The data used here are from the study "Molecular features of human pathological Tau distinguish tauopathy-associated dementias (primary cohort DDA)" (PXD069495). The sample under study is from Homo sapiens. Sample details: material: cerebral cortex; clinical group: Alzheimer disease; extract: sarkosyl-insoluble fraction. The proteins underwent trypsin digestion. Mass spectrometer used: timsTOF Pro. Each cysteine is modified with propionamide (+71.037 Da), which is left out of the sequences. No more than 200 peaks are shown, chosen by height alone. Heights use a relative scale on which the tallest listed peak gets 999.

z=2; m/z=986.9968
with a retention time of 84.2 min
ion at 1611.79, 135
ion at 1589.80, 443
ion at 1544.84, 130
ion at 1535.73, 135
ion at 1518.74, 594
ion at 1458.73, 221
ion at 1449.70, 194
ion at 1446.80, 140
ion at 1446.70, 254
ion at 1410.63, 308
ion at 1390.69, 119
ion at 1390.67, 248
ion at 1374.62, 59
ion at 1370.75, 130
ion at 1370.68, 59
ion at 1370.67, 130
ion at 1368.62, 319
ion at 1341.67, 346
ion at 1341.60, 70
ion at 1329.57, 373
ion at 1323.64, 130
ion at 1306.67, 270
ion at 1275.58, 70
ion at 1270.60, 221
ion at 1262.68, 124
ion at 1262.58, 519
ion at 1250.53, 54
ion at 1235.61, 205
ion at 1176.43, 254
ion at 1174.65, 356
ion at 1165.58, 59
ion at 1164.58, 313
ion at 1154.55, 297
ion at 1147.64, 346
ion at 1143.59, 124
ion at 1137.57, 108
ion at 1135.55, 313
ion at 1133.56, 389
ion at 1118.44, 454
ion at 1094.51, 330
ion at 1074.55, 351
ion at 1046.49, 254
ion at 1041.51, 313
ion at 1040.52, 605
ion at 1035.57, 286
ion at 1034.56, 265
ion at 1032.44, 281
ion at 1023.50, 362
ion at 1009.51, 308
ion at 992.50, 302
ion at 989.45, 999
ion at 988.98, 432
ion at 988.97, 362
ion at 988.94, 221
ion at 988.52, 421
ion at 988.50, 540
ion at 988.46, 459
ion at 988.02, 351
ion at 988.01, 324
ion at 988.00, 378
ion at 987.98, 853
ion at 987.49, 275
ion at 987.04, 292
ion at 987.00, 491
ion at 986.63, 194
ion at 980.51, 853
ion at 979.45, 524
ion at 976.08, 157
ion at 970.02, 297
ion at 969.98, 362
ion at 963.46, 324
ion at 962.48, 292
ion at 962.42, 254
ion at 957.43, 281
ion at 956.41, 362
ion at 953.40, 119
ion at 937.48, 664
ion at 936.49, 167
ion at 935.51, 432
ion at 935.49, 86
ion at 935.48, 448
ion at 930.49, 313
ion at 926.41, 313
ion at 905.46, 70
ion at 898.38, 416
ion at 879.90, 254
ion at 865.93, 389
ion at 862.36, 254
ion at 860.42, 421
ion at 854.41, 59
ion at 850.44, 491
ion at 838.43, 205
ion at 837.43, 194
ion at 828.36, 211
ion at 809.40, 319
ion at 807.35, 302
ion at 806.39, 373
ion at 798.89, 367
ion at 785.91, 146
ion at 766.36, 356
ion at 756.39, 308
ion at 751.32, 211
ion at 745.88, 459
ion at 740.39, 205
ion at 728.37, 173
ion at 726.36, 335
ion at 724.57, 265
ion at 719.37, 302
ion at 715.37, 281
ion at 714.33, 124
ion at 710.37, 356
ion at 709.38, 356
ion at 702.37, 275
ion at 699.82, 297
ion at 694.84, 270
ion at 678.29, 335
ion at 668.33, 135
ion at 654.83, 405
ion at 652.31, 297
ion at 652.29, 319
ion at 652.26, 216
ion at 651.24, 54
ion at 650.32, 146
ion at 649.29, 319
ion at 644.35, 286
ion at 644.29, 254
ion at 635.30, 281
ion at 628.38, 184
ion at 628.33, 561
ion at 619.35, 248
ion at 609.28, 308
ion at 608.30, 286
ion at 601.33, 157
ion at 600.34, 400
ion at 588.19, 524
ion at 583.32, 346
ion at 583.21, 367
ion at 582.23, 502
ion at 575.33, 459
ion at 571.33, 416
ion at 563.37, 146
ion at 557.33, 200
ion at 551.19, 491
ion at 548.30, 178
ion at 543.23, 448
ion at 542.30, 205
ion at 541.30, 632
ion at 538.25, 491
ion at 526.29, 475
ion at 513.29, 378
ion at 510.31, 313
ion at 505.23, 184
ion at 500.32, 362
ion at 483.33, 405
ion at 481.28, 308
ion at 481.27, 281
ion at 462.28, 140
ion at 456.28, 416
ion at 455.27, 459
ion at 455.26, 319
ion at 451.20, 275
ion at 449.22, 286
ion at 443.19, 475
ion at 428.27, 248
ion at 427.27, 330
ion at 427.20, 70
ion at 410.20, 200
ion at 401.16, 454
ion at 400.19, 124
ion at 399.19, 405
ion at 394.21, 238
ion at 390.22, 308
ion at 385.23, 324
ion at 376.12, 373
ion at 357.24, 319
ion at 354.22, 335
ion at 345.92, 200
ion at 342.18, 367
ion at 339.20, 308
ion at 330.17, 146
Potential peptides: no peptide assigned
Observed mass: 1971.979 Da